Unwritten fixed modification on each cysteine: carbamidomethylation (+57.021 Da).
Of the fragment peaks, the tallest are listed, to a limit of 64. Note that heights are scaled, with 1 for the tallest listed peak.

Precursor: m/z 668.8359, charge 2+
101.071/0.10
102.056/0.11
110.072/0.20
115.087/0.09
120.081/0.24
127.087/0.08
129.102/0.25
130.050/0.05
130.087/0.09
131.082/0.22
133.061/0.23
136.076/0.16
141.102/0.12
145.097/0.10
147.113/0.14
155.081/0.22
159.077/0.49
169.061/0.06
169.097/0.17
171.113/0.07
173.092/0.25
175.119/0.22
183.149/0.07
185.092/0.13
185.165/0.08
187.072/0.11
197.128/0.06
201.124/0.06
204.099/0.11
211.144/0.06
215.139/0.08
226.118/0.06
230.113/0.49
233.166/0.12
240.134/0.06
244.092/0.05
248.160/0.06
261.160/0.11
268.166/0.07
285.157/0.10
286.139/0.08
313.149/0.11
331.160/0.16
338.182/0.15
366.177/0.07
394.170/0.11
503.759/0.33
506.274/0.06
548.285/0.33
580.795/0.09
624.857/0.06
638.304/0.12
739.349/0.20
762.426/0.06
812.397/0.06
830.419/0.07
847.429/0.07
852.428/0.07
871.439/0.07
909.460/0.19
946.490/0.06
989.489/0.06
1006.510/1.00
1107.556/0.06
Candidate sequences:
* SAATPGLTWNYR (0.99)
Modifications: none
Precursor mass error: +0.1 ppm
Explained intensity: 55%
Bonds covered: 9 of 11
Protein's organism: Myxococcus xanthus
Observed mass: 1335.657 Da
Order taken from the database: S1-A2, W9-N10
Peaks accounted for: 1006.510 is y8, 159.077 is b2, 230.113 is b3, 503.759 is y8²⁺, 173.092 is internal-AT, 155.081 is internal-PG, 131.082 is a2, 175.119 is y1, 739.349 is y5, 909.460 is y7, 331.160 is b4, 136.076 is immonium Y, 338.182 is y2, 638.304 is y4, 313.149 is b4-H2O, 145.097 is internal-AT-CO, 580.795 is y10-H2O²⁺, 215.139 is internal-LT, 127.087 is internal-PG-CO, 852.428 is y6, 268.166 is internal-PGL, 171.113 is internal-GL, 989.489 is y8-NH3, 1107.556 is y9, 197.128 is internal-LT-H2O

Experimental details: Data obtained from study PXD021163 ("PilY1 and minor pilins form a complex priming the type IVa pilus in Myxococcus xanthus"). The sample material stems from Myxococcus xanthus DK 1622. Sample details: strain: DK1622 derivative. The peptides come from proteins digested with trypsin. Spectra from Q Exactive.